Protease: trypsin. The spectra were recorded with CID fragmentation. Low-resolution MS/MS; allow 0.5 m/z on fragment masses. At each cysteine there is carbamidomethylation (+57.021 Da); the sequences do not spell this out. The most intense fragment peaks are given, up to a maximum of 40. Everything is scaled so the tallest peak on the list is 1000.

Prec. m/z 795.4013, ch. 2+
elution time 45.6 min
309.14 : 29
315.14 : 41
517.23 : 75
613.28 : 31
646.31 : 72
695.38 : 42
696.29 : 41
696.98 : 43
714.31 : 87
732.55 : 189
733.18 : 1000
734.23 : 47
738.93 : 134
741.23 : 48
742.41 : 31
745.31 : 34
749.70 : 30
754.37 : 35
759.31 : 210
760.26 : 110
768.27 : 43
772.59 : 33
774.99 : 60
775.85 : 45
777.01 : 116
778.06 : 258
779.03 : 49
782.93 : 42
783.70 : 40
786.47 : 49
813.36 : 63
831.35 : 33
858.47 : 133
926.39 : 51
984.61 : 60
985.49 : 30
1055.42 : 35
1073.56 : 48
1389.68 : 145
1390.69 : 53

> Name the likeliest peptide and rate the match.
TVSDDDVVLETTAPK, almost certain

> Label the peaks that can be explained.
315.14 y3; 517.23 y5; 646.31 y6; 695.38 y13(2+); 714.31 b7-18; 759.31 y7; 760.26 y7 iso1; 786.47 precursor-18(2+); 813.36 b8-18; 831.35 b8; 858.47 y8; 926.39 b9-18; 1055.42 b10-18; 1073.56 b10; 1389.68 y13; 1390.69 y13 iso1

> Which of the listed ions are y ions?
y3, y5, y6, y7, y8 and y13.